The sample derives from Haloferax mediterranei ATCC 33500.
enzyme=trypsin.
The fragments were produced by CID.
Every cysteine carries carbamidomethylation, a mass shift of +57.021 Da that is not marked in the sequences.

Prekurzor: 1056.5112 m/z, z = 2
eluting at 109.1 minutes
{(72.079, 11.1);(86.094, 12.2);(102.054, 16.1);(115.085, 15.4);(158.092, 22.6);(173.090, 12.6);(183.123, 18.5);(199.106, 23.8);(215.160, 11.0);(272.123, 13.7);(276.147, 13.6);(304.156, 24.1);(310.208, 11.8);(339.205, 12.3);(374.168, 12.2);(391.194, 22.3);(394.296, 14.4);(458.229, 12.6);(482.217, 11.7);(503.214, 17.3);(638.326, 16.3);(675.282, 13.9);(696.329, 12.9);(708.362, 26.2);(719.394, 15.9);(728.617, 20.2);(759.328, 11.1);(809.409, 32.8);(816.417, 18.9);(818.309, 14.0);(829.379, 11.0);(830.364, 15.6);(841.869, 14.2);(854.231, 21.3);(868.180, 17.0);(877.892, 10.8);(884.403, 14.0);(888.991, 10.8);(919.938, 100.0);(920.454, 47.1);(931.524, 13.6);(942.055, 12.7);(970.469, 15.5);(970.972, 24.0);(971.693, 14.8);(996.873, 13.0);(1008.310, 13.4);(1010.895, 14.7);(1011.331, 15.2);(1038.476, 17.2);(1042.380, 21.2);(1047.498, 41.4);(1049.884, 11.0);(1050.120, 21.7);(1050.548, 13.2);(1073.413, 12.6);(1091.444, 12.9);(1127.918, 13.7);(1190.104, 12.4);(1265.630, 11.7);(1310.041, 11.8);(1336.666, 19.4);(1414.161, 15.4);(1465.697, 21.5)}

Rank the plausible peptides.
TATPEFEADEVITAFVSER 0.99

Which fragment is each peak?
919.94 y16 2+, 1047.50 precursor-H2O 2+, 809.41 y7, 708.36 y6, 304.16 y2, 970.97 y17 2+ isotope, 158.09 y1-NH3, 391.19 y3, 1465.70 y13, 1336.67 y12, 503.21 internal PEFE, 102.05 immonium E, 970.47 y17 2+, 1091.44 b10, 173.09 b2, 86.09 immonium L/I, 374.17 y3-NH3, 482.22 b5-H2O, 1265.63 y11, 72.08 immonium V

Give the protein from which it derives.
30S ribosomal protein S1 (HFX_1469, I3R4L7), residues 15 to 33.

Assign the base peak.
The identity of the m/z 919.938 peak is y16 2+: the last 16 residues (PEFEADEVITAFVSER), charge 2+.

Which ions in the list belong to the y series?
y2, y3, y6, y7, y11, y12, y13, y16 and y17.

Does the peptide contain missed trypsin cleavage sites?
No.